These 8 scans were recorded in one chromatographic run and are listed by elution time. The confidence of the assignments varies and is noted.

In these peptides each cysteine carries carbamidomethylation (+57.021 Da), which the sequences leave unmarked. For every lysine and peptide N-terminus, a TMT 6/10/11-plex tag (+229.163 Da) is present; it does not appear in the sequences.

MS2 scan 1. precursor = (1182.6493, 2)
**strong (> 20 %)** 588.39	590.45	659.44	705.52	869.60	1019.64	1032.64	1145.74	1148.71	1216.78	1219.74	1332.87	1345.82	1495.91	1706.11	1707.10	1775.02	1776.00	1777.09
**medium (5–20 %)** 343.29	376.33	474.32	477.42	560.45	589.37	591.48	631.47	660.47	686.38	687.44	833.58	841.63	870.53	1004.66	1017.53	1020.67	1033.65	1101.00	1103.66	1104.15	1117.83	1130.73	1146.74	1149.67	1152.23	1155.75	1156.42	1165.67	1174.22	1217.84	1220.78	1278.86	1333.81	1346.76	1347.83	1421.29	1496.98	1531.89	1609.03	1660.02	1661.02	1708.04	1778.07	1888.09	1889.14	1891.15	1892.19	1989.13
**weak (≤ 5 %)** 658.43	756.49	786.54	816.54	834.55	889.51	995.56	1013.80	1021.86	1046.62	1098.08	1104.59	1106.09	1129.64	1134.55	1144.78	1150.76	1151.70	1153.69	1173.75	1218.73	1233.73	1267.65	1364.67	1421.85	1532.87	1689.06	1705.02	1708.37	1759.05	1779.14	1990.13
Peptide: LMNAPLYLAEWQN(+0.98)ITK
Reliability: 99%
Peak annotations:
* 1706.11 = y(12)
* 659.44 = b(4)
* 1219.74 = y(8)
* 1707.10 = y(12) 13C
* 1019.64 = y(6)
* 1775.02 = b(13)
* 588.39 = b(3)
* 1345.82 = b(10)
* 1145.74 = b(8)
* 590.45 = y(3)
* 1032.64 = b(7)
* 1332.87 = y(9)
* 1495.91 = y(10)
* 869.60 = b(6)
* 1148.71 = y(7)
* 1777.09 = y(13)
* 1776.00 = b(13) 13C
* 1216.78 = b(9)
* 705.52 = y(4)
* 1346.76 = b(10) 13C
* 477.42 = y(2)
* 833.58 = y(5)
* 1220.78 = y(8) 13C
* 1891.15 = y(14)
* 631.47 = a(4)
* 1020.67 = y(6) 13C
* 1333.81 = y(9) 13C
* 1033.65 = b(7) 13C
* 474.32 = b(2)
* 589.37 = b(3) 13C
* 1217.84 = b(9) 13C
* 1496.98 = y(10) 13C
* 1531.89 = b(11)
* 1888.09 = b(14)
* 1146.74 = b(8) 13C
* 1889.14 = b(14) 13C
* 1892.19 = y(14) 13C
* 660.47 = b(4) 13C
* 1004.66 = a(7)
* 1989.13 = b(15)
* 1149.67 = y(7) 13C
* 376.33 = y(1)
* 1778.07 = y(13) 13C
* 1660.02 = b(12)
* 870.53 = b(6) 13C
* 1130.73 = y(7)-H2O
* 591.48 = y(3) 13C
* 560.45 = a(3)
* 343.29 = b(1)
* 841.63 = a(6)
* 1661.02 = b(12) 13C
* 1117.83 = a(8)
* 1609.03 = y(11)
* 834.55 = y(5) 13C
* 1990.13 = b(15) 13C
* 1759.05 = y(13)-H2O
* 756.49 = b(5)
* 1532.87 = b(11) 13C
* 816.54 = y(5)-NH3
* 1173.75 = precursor-H2O^2
* 1689.06 = y(12)-NH3

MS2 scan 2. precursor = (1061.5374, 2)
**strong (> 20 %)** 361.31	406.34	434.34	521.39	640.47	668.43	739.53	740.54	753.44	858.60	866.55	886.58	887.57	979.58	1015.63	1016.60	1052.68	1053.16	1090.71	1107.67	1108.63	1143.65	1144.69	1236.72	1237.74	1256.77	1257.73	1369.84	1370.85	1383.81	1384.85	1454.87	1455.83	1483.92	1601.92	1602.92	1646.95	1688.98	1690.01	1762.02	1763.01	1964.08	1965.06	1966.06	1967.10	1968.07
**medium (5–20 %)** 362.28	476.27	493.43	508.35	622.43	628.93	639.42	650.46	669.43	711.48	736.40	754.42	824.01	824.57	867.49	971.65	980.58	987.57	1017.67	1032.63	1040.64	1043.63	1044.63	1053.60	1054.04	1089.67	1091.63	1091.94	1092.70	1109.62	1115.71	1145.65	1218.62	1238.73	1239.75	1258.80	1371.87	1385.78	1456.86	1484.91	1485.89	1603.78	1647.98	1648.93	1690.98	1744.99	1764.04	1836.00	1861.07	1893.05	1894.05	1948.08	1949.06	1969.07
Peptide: GFSFAFEQLLNYN(+0.98)VSR
Reliability: 99%
Peak annotations:
* 1015.63 = b(7)
* 739.53 = b(5)
* 1762.02 = b(13)
* 1383.81 = y(11)
* 1256.77 = b(9)
* 1454.87 = y(12)
* 1369.84 = b(10)
* 1143.65 = b(8)
* 1236.72 = y(10)
* 1107.67 = y(9)
* 886.58 = b(6)
* 668.43 = b(4)
* 1763.01 = b(13) 13C
* 753.44 = y(6)
* 866.55 = y(7)
* 361.31 = y(3)
* 1455.83 = y(12) 13C
* 1384.85 = y(11) 13C
* 1688.98 = y(14)
* 979.58 = y(8)
* 1016.60 = b(7) 13C
* 521.39 = b(3)
* 1257.73 = b(9) 13C
* 640.47 = a(4)
* 1601.92 = y(13)
* 1370.85 = b(10) 13C
* 1144.69 = b(8) 13C
* 1483.92 = b(11)
* 740.54 = b(5) 13C
* 1237.74 = y(10) 13C
* 1108.63 = y(9) 13C
* 1690.01 = y(14) 13C
* 1052.68 = precursor-H2O^2
* 1602.92 = y(13) 13C
* 406.34 = a(2)
* 858.60 = a(6)
* 434.34 = b(2)
* 887.57 = b(6) 13C
* 1646.95 = b(12)
* 867.49 = y(7) 13C
* 639.42 = y(5)
* 1484.91 = b(11) 13C
* 980.58 = y(8) 13C
* 476.27 = y(4)
* 987.57 = a(7)
* 650.46 = b(4)-H2O
* 711.48 = a(5)
* 736.40 = y(6)-NH3
* 754.42 = y(6) 13C
* 669.43 = b(4) 13C
* 1948.08 = b(15)
* 1115.71 = a(8)
* 1089.67 = y(9)-H2O
* 1861.07 = b(14)
* 493.43 = a(3)
* 1647.98 = b(12) 13C
* 1836.00 = y(15)
* 1744.99 = b(13)-NH3
* 362.28 = y(3) 13C
* 622.43 = y(5)-NH3
* 1949.06 = b(15) 13C

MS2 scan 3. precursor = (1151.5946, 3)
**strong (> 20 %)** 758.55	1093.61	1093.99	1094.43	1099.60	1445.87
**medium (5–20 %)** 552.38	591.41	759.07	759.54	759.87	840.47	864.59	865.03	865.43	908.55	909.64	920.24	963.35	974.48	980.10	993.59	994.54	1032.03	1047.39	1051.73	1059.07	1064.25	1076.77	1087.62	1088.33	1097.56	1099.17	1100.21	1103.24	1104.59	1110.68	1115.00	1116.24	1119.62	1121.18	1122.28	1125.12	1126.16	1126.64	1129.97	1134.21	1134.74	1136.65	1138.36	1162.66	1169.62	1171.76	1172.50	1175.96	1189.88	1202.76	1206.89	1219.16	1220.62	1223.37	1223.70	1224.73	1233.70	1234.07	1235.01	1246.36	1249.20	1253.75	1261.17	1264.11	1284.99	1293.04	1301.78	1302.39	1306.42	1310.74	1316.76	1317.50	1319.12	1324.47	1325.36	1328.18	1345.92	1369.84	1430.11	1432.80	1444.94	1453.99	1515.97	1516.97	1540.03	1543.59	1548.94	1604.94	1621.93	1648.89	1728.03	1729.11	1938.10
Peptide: MVMPSWFDLMGLSPDAPEDEAGIKK selected as M+1
Reliability: 90%
Peak annotations:
* 758.55 = y(10)^2
* 864.59 = y(12)^2
* 1246.36 = y(19)^2
* 1728.03 = y(12)
* 1444.94 = y(9)
* 1515.97 = y(10)
* 1729.11 = y(12) 13C
* 1223.70 = b(8)
* 591.41 = b(3)

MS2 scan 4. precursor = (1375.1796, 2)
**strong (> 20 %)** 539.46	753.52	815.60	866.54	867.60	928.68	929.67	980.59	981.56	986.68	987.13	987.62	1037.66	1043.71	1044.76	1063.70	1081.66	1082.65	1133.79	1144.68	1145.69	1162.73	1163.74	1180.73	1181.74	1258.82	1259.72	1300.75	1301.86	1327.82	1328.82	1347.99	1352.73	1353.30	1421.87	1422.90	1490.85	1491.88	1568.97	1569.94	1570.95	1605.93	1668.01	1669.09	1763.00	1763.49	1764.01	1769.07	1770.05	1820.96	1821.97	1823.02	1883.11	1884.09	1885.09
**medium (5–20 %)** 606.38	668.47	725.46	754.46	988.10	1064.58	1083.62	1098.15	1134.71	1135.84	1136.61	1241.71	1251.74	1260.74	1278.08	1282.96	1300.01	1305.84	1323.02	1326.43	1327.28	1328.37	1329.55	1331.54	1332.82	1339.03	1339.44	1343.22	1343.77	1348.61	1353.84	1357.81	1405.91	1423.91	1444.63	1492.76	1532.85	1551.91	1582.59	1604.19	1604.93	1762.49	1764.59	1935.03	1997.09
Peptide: N(+0.98)CTFINTVFYN(+0.98)TDLFEYK
Reliability: 50%
Lower-ranked matches: N(+0.98)CTFINTVFYNTDLFEYK selected as M+1 (40%)
Peak annotations (top candidate):
* 1569.94 = y(10)
* 928.68 = y(5)
* 1327.82 = b(9)
* 1180.73 = b(8)
* 866.54 = b(5)
* 1181.74 = b(8) 13C
* 1162.73 = b(8)-H2O
* 1884.09 = y(13)
* 753.52 = b(4)
* 929.67 = y(5) 13C
* 1144.68 = y(7)
* 1081.66 = b(7)
* 980.59 = b(6)
* 1669.09 = y(11)
* 1490.85 = b(10)
* 1163.74 = b(8)-H2O 13C
* 1570.95 = y(10) 13C
* 1770.05 = y(12)
* 1063.70 = b(7)-H2O or y(15)-H2O^2
* 867.60 = b(5) 13C
* 539.46 = y(2)
* 1491.88 = b(10) 13C
* 1082.65 = b(7) 13C
* 1605.93 = b(11)
* 815.60 = y(4)
* 981.56 = b(6) 13C
* 1885.09 = y(13) 13C
* 1043.71 = y(6)
* 1145.69 = y(7) 13C
* 668.47 = y(3)
* 754.46 = b(4) 13C
* 1241.71 = y(8)-H2O
* 1997.09 = y(14)
* 725.46 = a(4)
* 1551.91 = y(10)-H2O
* 606.38 = b(3)
* 1935.03 = b(14)

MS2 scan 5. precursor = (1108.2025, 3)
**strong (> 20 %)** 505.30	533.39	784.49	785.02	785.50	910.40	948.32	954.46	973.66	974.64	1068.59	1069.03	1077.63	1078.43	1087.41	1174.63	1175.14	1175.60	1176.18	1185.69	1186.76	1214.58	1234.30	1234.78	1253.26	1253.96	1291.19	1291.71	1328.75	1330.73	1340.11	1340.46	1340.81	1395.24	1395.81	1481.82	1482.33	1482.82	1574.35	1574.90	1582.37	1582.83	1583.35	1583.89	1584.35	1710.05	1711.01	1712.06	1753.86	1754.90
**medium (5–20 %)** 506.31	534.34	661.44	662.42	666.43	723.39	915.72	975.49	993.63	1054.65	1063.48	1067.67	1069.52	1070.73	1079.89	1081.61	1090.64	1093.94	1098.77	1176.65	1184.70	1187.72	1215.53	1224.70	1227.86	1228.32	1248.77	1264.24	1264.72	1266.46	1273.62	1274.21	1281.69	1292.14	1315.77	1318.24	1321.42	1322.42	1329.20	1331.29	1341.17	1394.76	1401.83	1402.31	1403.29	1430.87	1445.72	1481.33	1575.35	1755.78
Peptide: ECFGACLFTCYDLLRPDVVLETAWR selected as M+2
Reliability: 99%
Peak annotations:
* 973.66 = y(8)
* 1185.69 = y(10)
* 974.64 = y(8) 13C
* 1174.63 = b(17)^2
* 784.49 = y(13)^2
* 1186.76 = y(10) 13C
* 1754.90 = b(12) 13C
* 1068.59 = b(15)^2
* 533.39 = y(4)
* 1753.86 = b(12)
* 1481.82 = y(24)^2
* 954.46 = b(6)
* 1214.58 = b(8)
* 1394.76 = b(21)^2
* 1273.62 = b(19)^2
* 1067.67 = b(7)
* 1401.83 = y(23)^2
* 1215.53 = b(8) 13C
* 1264.24 = y(20)^2
* 662.42 = y(5)
* 723.39 = b(4)
* 1315.77 = b(9)
* 666.43 = b(3)

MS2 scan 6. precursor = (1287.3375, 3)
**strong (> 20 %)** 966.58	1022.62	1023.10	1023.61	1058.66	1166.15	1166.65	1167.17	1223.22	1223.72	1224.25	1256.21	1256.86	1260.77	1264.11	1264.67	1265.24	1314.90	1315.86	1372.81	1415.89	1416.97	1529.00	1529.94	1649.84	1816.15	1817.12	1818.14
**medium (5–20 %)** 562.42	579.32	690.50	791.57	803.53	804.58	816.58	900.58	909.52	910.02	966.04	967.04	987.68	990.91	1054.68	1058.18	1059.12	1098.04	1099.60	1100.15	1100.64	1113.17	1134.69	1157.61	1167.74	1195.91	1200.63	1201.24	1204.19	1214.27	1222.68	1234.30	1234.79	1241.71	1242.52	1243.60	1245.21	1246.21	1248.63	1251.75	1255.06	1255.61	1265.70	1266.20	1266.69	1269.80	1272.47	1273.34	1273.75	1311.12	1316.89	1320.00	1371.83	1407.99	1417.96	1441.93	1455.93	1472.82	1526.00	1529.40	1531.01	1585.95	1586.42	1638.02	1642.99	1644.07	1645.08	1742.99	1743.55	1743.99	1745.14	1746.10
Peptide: ICTLVHTAMDSPM(+15.99)DLIATN(+0.98)ITPTEALLQWK selected as M+1
Reliability: 85%
Peak annotations:
* 1314.90 = y(9)
* 1315.86 = y(9) 13C
* 1415.89 = y(10)
* 1166.15 = b(19)^2
* 1416.97 = y(10) 13C
* 1817.12 = y(14) 13C
* 1256.86 = b(9)
* 1022.62 = b(16)^2
* 1816.15 = y(14)
* 1529.00 = y(11)
* 1222.68 = b(20)^2
* 966.04 = b(15)^2
* 1273.34 = b(21)^2
* 1745.14 = y(13)
* 1371.83 = b(10)
* 1058.18 = b(17)^2
* 1746.10 = y(13) 13C
* 909.52 = b(14)^2
* 1645.08 = y(12) 13C
* 1644.07 = y(12)
* 987.68 = y(6)
* 1201.24 = y(19)^2
* 562.42 = y(2)
* 690.50 = y(3)
* 1054.68 = b(7)
* 816.58 = b(5)
* 803.53 = y(4)

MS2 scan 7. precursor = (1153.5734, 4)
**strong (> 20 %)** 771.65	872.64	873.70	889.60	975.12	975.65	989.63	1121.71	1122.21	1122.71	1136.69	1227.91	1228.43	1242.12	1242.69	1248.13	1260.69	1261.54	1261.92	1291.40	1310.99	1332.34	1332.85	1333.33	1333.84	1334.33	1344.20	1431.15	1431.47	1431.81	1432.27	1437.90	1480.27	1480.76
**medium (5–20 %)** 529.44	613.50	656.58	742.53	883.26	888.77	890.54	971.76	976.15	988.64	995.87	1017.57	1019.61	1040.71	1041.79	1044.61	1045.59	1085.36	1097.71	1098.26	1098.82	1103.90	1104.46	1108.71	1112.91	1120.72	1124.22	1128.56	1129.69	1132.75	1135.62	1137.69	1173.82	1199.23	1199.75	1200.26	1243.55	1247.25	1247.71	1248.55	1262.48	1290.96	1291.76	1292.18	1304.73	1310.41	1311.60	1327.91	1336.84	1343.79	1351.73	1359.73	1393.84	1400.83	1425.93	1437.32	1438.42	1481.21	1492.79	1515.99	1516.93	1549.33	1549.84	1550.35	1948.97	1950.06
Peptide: LTIVDTPGFGDAVNNSECWKPITDYVDQQFEQYFR
Reliability: 90%
Peak annotations:
* 1332.34 = b(20)^2
* 872.64 = b(6)
* 1260.69 = y(9)
* 1242.69 = y(9)-H2O
* 873.70 = b(6) 13C
* 889.60 = y(6)
* 1261.54 = y(9) 13C
* 975.12 = y(15)^2
* 771.65 = b(5)
* 529.44 = a(3)
* 1017.57 = y(7)
* 656.58 = b(4)
* 971.76 = b(17)-H2O^2
* 742.53 = y(5)
* 1515.99 = b(13)
* 1173.82 = b(9)
* 1950.06 = y(15) 13C
* 1516.93 = b(13) 13C
* 1359.73 = y(10)
* 890.54 = y(6) 13C
* 613.50 = y(4)
* 1437.32 = b(22)^2
* 1948.97 = y(15)
* 1243.55 = y(9)-H2O 13C

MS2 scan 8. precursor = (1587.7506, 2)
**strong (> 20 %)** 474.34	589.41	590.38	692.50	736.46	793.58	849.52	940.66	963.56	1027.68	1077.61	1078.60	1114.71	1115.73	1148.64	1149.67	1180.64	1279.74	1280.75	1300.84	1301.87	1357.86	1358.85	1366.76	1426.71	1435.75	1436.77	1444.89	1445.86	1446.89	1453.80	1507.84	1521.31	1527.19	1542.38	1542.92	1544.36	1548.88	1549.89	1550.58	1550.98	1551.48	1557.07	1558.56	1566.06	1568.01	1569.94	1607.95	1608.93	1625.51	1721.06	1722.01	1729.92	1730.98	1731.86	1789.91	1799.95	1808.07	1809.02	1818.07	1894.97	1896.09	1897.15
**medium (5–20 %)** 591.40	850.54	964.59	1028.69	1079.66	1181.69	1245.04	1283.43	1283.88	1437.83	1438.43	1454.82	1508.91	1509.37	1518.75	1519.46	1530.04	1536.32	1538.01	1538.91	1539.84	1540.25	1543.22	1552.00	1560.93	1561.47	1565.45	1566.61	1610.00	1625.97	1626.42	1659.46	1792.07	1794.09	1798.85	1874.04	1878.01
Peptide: EDDFLNNAMSSLYSGWSSFTTGASK selected as M+1
Reliability: 90%
Lower-ranked matches: EDDFLNN(+0.98)AMSSLYSGWSSFTTGASK (5%); EDDFLN(+0.98)NAMSSLYSGWSSFTTGASK (5%)
Peak annotations (top candidate):
* 1444.89 = y(12)
* 1445.86 = y(12) 13C
* 589.41 = b(3)
* 1114.71 = y(9)
* 1148.64 = b(8)
* 1730.98 = b(13) 13C
* 1279.74 = b(9)
* 1607.95 = y(13)
* 1357.86 = y(11)
* 1729.92 = b(13)
* 1608.93 = y(13) 13C
* 1358.85 = y(11) 13C
* 1027.68 = y(8)
* 1280.75 = b(9) 13C
* 1077.61 = b(7)
* 1894.97 = y(16)
* 1115.73 = y(9) 13C
* 1149.67 = b(8) 13C
* 1366.76 = b(10)
* 793.58 = y(6)
* 1721.06 = y(14)
* 1300.84 = y(10)
* 1548.88 = b(12)-H2O
* 1722.01 = y(14) 13C
* 1435.75 = b(11)-H2O
* 940.66 = y(7)
* 1078.60 = b(7) 13C
* 1809.02 = y(15) 13C
* 1808.07 = y(15)
* 963.56 = b(6)
* 736.46 = b(4)
* 849.52 = b(5)
* 1799.95 = b(14)-NH3
* 1453.80 = b(11)
* 590.38 = b(3) 13C
* 1301.87 = y(10) 13C
* 692.50 = y(5)
* 474.34 = b(2)
* 1878.01 = y(16)-NH3
* 1454.82 = b(11) 13C
* 1028.69 = y(8) 13C
* 964.59 = b(6) 13C
* 1798.85 = b(14)-H2O
* 1874.04 = b(15)
* 850.54 = b(5) 13C

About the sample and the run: Sample from Mus musculus. The sample: material: cerebral cortex; time: adult; extract: N-glycopeptides (HILIC and multi-lectin enrichment, PNGase F deglycosylated); fraction: 14. Proteins were subjected to digestion with trypsin. How were the spectra acquired? On Orbitrap Fusion Lumos, using CID. Low-resolution MS/MS; allow 0.5 m/z on fragment masses.